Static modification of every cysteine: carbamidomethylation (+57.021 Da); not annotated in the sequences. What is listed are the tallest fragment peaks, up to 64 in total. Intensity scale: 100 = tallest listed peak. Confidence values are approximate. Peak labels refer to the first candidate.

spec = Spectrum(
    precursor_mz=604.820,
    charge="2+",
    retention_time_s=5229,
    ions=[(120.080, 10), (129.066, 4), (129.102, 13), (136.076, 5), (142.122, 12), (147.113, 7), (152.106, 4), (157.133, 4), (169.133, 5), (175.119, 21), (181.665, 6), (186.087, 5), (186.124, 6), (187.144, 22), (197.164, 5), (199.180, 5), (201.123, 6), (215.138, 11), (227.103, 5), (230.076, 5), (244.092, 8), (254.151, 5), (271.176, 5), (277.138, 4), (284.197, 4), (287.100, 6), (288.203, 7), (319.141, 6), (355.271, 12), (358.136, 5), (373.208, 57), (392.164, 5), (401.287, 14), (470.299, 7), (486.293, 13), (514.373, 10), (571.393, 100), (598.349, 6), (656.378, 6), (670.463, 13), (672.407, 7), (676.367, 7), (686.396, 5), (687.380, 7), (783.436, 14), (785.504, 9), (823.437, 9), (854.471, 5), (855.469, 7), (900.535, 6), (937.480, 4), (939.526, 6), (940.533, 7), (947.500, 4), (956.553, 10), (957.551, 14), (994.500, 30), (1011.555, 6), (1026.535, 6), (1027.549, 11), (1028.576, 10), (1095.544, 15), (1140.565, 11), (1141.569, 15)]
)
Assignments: Imm-F = 120.080, y1-18 = 129.102, y1 = 147.113, a2 = 187.144, b2 = 215.138, b3-18 = 254.151, internal-GNF = 319.141, y3 = 373.208, y4 = 486.293, y5 = 676.367, y6 = 823.437, y7 = 937.480, y8 = 994.500, y9 = 1095.544
Peptide candidates:
* LTGNFW[Trp->Kynurenin]LPEK, 0.90
Elemental formula: C57H85N13O16 | Calculated monoisotopic mass: 1207.6237 Da | Explained intensity: 31% | Bond coverage: 8 of 9 | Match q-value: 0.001 | Neutral mass: 1207.625 Da

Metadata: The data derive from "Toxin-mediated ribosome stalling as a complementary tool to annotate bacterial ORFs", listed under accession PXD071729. The biological material was derived from Mycobacterium tuberculosis H37Rv. Digestion: trypsin. Analysis was carried out on Orbitrap Eclipse.